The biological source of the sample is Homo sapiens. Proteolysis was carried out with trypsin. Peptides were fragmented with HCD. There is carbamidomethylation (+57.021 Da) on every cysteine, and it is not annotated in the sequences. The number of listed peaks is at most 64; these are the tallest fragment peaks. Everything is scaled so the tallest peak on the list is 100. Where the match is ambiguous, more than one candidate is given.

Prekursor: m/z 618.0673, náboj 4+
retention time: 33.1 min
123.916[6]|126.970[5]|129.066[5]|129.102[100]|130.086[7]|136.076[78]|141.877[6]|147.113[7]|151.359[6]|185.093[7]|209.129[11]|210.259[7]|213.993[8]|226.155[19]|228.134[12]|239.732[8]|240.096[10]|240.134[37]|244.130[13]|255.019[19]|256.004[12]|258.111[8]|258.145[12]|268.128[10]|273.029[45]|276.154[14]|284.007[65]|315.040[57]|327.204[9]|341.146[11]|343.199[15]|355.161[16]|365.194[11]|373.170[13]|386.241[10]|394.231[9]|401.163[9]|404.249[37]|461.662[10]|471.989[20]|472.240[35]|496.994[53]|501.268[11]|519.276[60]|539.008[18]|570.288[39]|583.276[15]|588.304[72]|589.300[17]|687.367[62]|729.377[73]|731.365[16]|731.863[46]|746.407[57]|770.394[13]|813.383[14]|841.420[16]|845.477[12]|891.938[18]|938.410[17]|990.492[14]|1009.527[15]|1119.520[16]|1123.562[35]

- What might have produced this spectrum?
  KPSTSSVTSDEKVDYVQVDKEK
How sure: firm, 99%
Other candidates: none in contention

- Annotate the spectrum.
  y1 +K = 147.113, y2 +E = 276.154, y3 +K = 404.249, y4 +D = 519.276, y6 +QV = 746.407, y7 +V = 845.477, y9 +DY = 1123.562, y14^2 = 841.420, y15^2 +T = 891.938, b2 +KP = 226.155, b5 +STS = 501.268, b6 +S = 588.304, b7 +V = 687.367, b10 +TSD = 990.492, b11 +E = 1119.520, b14^2 +KVD = 731.365, y1-18 = 129.102, y1-17 = 130.086, y2-18 = 258.145, y3-18 = 386.241, y6-17 = 729.377, y6-17^2 = 365.194, y12-17^2 = 731.863, b2-17 = 209.129, b6-18 = 570.288, b8-18 = 770.394, internal PS = 185.093, internal VQ = 228.134, internal DK = 244.130, internal VQV = 327.204, internal KVD = 343.199, internal DEK-18 = 355.161, internal DEK = 373.170, internal DEKV = 472.240, imm(Y) = 136.076

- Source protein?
  GRB2-associated-binding protein 2 (GAB2, Q9UQC2), residues 629 to 650.

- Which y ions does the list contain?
  y1, y2, y3, y4, y6, y7, y9, y14 and y15.